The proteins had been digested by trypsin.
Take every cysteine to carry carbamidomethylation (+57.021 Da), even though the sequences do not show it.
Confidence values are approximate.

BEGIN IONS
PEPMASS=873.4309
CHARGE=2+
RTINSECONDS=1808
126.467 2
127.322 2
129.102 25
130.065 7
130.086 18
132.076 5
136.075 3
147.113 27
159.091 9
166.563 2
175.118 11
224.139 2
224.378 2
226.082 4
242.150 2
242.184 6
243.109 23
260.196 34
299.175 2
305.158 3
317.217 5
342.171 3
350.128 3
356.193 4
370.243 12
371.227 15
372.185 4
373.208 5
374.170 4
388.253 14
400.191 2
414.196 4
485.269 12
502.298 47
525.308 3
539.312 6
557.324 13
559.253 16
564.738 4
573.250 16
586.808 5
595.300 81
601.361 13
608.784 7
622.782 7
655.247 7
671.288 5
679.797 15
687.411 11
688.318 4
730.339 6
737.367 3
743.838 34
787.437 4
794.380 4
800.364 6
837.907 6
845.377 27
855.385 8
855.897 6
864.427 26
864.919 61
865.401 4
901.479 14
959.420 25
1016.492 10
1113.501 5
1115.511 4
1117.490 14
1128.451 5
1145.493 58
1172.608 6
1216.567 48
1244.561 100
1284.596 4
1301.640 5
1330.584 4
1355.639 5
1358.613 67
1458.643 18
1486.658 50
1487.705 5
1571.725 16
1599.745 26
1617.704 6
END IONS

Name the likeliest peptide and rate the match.
1. ASNTAERDNWVNQLK: 99%

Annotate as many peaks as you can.
y1 (147.113), y2 (260.196), y3 (388.253), y4 (502.298), y5 (601.361), y6 (787.437), y7 (901.479), y8 (1016.492), y9 (1172.608), y9++ (586.808), y10 (1301.640), y12++ (737.367), y13++ (794.380), y14++ (837.907), b4 (374.170), b7 (730.339), b8 (845.377), b9 (959.420), b10 (1145.493), b10++ (573.250), b11 (1244.561), b11++ (622.782), b12 (1358.613), b12++ (679.797), b13 (1486.658), b13++ (743.838), b14 (1599.745), b14++ (800.364), y1-H2O (129.102), y1-NH3 (130.086), y2-H2O (242.184), y3-H2O (370.243), y3-NH3 (371.227), y4-NH3 (485.269), y11-NH3 (1355.639), b10-NH3 (1128.451), b10-NH3++ (564.738), b12-NH3++ (671.288), a10 (1117.490), a11 (1216.567), precursor-H2O++ (864.427), precursor-NH3++ (864.919), internal QL (242.150), internal NQ (243.109), internal NQL (356.193), imm(W) (159.091)

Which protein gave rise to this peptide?
PH domain-containing protein (SMACR_00211, A0A8S9A1B3), residues 187 to 201.

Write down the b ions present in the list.
b4, b7, b8, b9, b10, b11, b12, b13 and b14.

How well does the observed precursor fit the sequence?
The error is -1.2 ppm, given a calculated m/z of 873.4319.